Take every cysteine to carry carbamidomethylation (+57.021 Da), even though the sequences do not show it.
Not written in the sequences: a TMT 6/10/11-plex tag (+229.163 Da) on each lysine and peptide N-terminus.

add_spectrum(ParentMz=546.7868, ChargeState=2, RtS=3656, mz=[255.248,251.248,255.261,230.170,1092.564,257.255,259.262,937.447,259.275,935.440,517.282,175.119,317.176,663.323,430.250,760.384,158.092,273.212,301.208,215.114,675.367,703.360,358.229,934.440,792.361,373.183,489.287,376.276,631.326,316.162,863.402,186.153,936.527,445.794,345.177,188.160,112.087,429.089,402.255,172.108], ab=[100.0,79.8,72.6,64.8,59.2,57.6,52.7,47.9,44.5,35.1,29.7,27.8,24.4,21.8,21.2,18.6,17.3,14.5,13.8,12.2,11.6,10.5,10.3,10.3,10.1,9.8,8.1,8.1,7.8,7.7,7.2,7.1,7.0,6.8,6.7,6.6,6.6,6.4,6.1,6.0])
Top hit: AESWGTGR (99%)
PTMs: only the fixed ones
Calculated monoisotopic mass: 1091.5563 Da
Error: +2.5 ppm
Matched intensity: 38%
Bonds covered: 6 of 7
Measured neutral mass: 1091.559 Da
Specificity: one end was not made by the enzyme
Residues the ladder does not order: T6-G7
Ion assignments:
175.12: y1
663.32: y6
792.36: y7
301.21: b1
430.25: b2
517.28: b3
703.36: b4
760.38: b5
158.09: y1-NH3
215.11: y2-NH3
316.16: y3-NH3
373.18: y4-NH3
273.21: a1
402.26: a2
489.29: a3
675.37: a4
1092.56: prec
112.09: immonium R-NH3
230.17: tag ion

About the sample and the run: Species sampled: Cyprinodon variegatus. The sample: run type: fraction series; material: liver; sex: male; TMT mix: 5 ethinyl estradiol 100 ng/L pools and 5 solvent control (DMSO) pools; time: 7 days exposure. Protease: trypsin. MS used: LTQ Orbitrap Elite.